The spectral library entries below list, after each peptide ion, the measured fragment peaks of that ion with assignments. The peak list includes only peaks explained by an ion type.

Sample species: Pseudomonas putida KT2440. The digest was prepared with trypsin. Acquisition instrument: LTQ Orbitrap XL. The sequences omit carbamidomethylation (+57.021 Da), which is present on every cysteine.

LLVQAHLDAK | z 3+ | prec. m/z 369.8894
m/z 84.081: 9 "imm(K-NH3)"
m/z 86.097: 100 "imm(L/I)"
m/z 101.071: 2 "imm(Q)"
m/z 110.071: 4 "imm(H)"
m/z 129.102: 21 "y1-H2O"
m/z 130.087: 3 "y1-NH3"
m/z 147.112: 10 "y1"
m/z 199.180: 23 "a2"
m/z 200.139: 4 "y2-H2O"
m/z 218.149: 23 "y2"
m/z 227.175: 4 "b2"
m/z 228.133: 5 "int(VQ)"
m/z 382.707: 3 "y7-H2O^2"
m/z 383.202: 5 "y7-NH3^2"
m/z 437.211: 3 "int(AHLD)"
m/z 441.245: 3 "y8^2"
m/z 583.322: 2 "y5"
m/z 654.353: 9 "y6"
m/z 765.385: 1 "y7-NH3"
m/z 782.416: 4 "y7"
Match confidence: 0.99

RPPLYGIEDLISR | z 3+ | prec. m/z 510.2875
m/z 136.076: 100 "imm(Y)"
m/z 175.118: 8 "y1"
m/z 262.150: 6 "y2"
m/z 300.153: 3 "int(GIE)"
m/z 375.235: 8 "y3"
m/z 463.218: 5 "int(YGIE)"
m/z 464.299: 1 "b4"
m/z 488.314: 4 "y4"
m/z 603.345: 11 "y5"
m/z 684.382: 18 "b6"
m/z 732.389: 12 "y6"
Match confidence: 0.99